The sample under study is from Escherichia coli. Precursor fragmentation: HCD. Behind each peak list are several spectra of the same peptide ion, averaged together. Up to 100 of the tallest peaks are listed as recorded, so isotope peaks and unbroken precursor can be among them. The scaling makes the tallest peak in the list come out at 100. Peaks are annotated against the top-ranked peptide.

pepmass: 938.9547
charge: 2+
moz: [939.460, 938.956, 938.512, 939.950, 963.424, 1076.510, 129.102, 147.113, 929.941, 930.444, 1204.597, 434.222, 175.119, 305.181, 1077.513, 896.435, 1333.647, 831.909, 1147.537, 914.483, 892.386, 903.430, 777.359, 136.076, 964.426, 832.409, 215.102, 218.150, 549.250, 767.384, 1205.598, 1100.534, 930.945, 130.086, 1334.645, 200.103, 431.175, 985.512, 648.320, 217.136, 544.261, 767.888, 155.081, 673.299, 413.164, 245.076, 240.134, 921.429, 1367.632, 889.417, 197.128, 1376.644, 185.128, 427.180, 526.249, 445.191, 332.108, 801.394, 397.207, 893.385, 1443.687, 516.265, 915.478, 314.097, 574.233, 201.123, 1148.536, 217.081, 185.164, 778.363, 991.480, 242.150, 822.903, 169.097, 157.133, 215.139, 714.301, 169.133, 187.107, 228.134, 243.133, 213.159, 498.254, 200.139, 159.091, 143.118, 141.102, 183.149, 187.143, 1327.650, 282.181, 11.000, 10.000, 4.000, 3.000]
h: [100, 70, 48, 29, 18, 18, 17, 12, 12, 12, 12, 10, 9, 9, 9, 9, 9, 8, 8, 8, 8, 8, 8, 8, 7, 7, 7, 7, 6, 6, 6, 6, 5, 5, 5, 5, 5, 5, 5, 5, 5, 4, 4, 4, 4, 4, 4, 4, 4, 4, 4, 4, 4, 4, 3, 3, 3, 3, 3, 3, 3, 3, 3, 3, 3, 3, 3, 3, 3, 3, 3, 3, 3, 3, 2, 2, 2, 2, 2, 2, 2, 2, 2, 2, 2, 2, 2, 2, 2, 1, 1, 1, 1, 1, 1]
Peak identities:
y1+ +K 147.113
y2+ +A 218.150
y3+ +S 305.181
y4+ +E 434.222
y5+ +D 549.250
y6+ +V 648.320
y7+ +E 777.359
y8+ +D 892.386
y9+ +A 963.424
y10+ +L 1076.510
y11+ +K 1204.597
y12+ +E 1333.647
y14++ +SL 767.384
y15++ +E 831.909
y16++ +D 889.417
b2+ +VD 215.102
b4+ +ES 431.175
b5+ +L 544.261
b6+ +E 673.299
b7+ +K 801.394
b8+ +L 914.483
b9+ +A 985.512
b10+ +D 1100.534
b13+ +EVD 1443.687
y1-H2O+ 129.102
y1-NH3+ 130.086
y2-H2O+ 200.139
y2-NH3+ 201.123
y15-H2O++ 822.903
b4-H2O+ 413.164
b5-H2O+ 526.249
a2+ 187.107
a5+ 516.265
p-H2O++ 929.941
p++ 938.956
int LA-CO 157.133
int LA 185.128
int LE-CO 215.139
int ES 217.081
int LE 243.133
int DE 245.076
int DES-H2O 314.097
int DES 332.108
int DESL 445.191
y14++ M+1 767.888
y7+ M+1 778.363
y15++ M+1 832.409
y8+ M+1 893.385
b8+ M+1 915.478
p-H2O++ M+1 930.444
p-H2O++ M+2 930.945
p++ M+1 939.460
p++ M+2 939.950
y9+ M+1 964.426
y10+ M+1 1077.513
y11+ M+1 1205.598
y12+ M+1 1334.645
Proposed peptide: VDESLEKLADEVDESAK
Conf.: 99%
Other candidates: n/a
Formula: C78H129N19O34 | Bonds covered: 16 of 16 | Species: Escherichia coli